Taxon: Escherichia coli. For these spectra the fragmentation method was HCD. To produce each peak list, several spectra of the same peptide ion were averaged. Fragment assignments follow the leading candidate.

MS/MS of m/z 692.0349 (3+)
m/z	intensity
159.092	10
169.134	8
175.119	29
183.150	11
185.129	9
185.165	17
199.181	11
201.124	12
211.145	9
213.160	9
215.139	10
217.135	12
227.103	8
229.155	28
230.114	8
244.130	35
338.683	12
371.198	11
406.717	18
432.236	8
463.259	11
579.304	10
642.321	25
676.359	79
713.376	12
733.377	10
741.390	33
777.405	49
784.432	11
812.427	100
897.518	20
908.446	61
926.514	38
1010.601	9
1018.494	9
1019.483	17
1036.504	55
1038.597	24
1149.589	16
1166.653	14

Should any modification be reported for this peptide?
Nope.

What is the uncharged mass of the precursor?
First m/z − 1.00728, then × 3: 2073.083 Da.

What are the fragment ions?
mz,ion
175.119,y1
432.236,y3
579.304,y4
676.359,y5
338.683,y5++
777.405,y6
908.446,y7
1036.504,y8
1149.589,y9
642.321,b6
741.390,b7
371.198,b7++
812.427,b8
406.717,b8++
463.259,b9++
1038.597,b10
1166.653,b11
1018.494,y8-H2O
1019.483,y8-NH3
784.432,a8
1010.601,a10
185.129,internal AL
159.092,W immonium

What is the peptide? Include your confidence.
1. LRGDEAVALLQMTPFAWR: secure, 99%

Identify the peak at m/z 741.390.
m/z 741.390 represents b7, namely the first 7 residues (LRGDEAV), charge 1+.

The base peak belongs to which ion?
The ion b8 accounts for m/z 812.427: the first 8 residues (LRGDEAVA), charge 1+.

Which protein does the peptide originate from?
23S rRNA (guanine(745)-N(1))-methyltransferase (rlmA, P36999), residues 222 to 239.